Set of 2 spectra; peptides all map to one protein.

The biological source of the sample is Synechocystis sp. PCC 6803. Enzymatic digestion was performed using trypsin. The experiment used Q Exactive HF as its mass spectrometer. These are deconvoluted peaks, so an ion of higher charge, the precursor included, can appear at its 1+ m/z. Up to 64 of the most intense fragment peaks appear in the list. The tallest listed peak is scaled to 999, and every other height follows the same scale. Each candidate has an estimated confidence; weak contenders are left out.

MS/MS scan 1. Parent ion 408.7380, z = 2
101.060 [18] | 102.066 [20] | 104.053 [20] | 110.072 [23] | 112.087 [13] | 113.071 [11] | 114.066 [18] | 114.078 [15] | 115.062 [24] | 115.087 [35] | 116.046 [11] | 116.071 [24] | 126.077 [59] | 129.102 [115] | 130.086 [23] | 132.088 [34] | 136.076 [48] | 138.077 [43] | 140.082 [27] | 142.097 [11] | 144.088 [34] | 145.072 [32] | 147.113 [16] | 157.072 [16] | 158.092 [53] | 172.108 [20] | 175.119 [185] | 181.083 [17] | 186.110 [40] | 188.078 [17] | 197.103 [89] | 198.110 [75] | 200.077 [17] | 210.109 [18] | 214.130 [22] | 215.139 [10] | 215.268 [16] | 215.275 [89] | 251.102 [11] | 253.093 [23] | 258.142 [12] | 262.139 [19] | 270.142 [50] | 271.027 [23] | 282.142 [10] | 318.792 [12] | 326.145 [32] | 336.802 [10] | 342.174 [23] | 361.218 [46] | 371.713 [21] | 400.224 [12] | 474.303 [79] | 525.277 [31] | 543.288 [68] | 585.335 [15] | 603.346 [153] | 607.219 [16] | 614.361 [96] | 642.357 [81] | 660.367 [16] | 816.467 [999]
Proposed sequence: GREISVR, confident, 99%
Explained peaks: 112.09: imm R-NH3, 158.09: y1-NH3, 175.12: y1, 197.10: b2-NH3, 214.13: b2, 326.15: b3-NH3, 361.22: y3, 371.71: y6-NH3++, 400.22: precursor-NH3++, 474.30: y4, 525.28: b5-H2O, 543.29: b5, 585.34: y5-H2O, 603.35: y5, 614.36: a6, 642.36: b6, 816.47: precursor

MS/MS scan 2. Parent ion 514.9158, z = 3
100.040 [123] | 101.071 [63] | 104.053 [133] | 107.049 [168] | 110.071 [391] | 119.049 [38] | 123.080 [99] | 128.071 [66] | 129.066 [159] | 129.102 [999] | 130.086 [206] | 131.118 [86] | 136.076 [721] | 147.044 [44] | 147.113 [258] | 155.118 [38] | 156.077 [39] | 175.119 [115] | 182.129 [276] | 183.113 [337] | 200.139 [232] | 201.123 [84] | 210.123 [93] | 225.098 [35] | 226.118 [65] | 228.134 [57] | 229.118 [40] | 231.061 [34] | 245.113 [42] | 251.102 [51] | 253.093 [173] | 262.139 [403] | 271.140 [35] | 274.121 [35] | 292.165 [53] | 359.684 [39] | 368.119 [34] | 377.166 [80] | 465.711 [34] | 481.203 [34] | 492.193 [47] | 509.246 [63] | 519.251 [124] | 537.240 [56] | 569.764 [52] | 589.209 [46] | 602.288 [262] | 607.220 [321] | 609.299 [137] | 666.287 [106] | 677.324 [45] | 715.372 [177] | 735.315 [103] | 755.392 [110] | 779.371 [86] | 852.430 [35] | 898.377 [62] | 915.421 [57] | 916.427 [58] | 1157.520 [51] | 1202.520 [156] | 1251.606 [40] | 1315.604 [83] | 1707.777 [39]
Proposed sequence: QVLGNDHLM[Oxidation]SQER, confident, 99%
Explained peaks: 101.07: a1, 104.05: imm M, 110.07: imm H, 175.12: y1, 200.14: a2, 210.12: b2-H2O, 228.13: b2, 519.25: y4, 602.29: y5-CH4SO, 609.30: b6-H2O, 666.29: y5, 715.37: y6-CH4SO, 779.37: y6, 852.43: y7-CH4SO, 916.43: y7, 1202.52: y10, 1251.61: y11-CH4SO, 1315.60: y11

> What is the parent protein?
Phycobilisome 32.1 kDa linker polypeptide, phycocyanin-associated, rod 2 (cpcC2, P73204).

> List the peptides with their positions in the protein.
QVLGNDHLMSQER (42-54), GREISVR (64-70).

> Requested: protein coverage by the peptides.
Coverage = 20/273 residues = 7%.